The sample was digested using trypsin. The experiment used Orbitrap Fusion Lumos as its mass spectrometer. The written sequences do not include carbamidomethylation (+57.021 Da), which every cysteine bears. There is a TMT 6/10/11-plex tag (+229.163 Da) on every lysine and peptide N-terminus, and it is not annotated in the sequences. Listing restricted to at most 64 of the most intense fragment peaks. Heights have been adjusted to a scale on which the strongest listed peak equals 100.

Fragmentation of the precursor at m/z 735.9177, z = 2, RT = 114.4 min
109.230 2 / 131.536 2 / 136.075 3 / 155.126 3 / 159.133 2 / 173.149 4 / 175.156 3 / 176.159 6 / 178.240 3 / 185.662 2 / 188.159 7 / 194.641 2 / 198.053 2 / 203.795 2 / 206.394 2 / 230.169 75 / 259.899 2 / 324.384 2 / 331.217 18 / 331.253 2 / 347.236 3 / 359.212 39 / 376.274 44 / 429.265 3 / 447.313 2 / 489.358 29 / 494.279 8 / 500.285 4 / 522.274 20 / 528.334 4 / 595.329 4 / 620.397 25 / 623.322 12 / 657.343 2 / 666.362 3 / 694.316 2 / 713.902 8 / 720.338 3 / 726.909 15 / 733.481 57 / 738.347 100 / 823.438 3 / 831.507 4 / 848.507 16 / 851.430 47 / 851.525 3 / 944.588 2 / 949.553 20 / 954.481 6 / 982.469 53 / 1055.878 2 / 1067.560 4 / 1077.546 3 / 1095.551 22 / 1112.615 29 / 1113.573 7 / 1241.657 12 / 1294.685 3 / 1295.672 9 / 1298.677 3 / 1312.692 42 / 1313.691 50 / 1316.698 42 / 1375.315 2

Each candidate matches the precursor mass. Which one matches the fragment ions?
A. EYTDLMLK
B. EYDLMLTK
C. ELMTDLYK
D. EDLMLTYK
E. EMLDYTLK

A (EYTDLMLK).

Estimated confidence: very high, 99%
Assignments: 136.075 -> immonium Y, 230.169 -> cleaved tag, 331.217 -> a1, 359.212 -> b1, 376.274 -> y1, 489.358 -> y2, 494.279 -> a2, 522.274 -> b2, 595.329 -> a3, 620.397 -> y3, 623.322 -> b3, 720.338 -> b4-H2O, 726.909 -> parent-H2O 2+, 733.481 -> y4, 738.347 -> b4, 823.438 -> a5, 848.507 -> y5, 851.430 -> b5, 949.553 -> y6, 954.481 -> a6, 982.469 -> b6, 1067.560 -> a7, 1077.546 -> b7-H2O, 1095.551 -> b7, 1112.615 -> y7